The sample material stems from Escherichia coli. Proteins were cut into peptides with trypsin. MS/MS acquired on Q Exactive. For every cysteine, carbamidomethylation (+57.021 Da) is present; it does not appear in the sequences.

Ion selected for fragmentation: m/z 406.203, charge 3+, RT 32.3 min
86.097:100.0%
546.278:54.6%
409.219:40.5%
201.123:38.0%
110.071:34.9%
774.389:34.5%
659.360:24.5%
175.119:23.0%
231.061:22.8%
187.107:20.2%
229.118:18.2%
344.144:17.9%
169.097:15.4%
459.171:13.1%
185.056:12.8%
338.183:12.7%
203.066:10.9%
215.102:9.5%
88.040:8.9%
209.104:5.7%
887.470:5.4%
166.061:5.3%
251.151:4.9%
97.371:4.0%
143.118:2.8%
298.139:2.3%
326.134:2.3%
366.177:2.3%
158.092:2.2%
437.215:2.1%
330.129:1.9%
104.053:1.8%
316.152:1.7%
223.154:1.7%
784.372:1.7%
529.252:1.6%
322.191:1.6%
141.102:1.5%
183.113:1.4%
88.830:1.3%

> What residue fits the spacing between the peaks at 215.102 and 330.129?
The spacing of 115.027 matches aspartate (D), whose residue mass is 115.027.

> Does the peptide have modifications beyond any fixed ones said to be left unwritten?
None.

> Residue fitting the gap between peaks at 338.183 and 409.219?
The match is alanine (A): gap 71.036, residue mass 71.037.

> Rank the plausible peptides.
- VDDLDIHAYR (confidence 99%)

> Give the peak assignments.
imm L/I: 86.10
y4: 546.28
y3: 409.22
internal DL-28: 201.12
imm H: 110.07
y6: 774.39
y5: 659.36
y1: 175.12
internal DD: 231.06
a2: 187.11
internal DL: 229.12
internal DDL: 344.14
internal DDLD: 459.17
y2: 338.18
internal DD-28: 203.07
b2: 215.10
imm D: 88.04
internal HA: 209.10
y7: 887.47
internal IH: 251.15
internal DIH: 366.18
y1-17: 158.09
internal DIHA: 437.22
b3: 330.13
internal IH-28: 223.15
y4-17: 529.25

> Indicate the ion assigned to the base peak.
m/z 86.097 corresponds to imm L/I, i.e. the immonium ion of leucine or isoleucine.

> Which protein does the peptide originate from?
Chain length determinant protein (wzzB, P76372), residues 270 to 279.

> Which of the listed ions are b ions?
b2 and b3.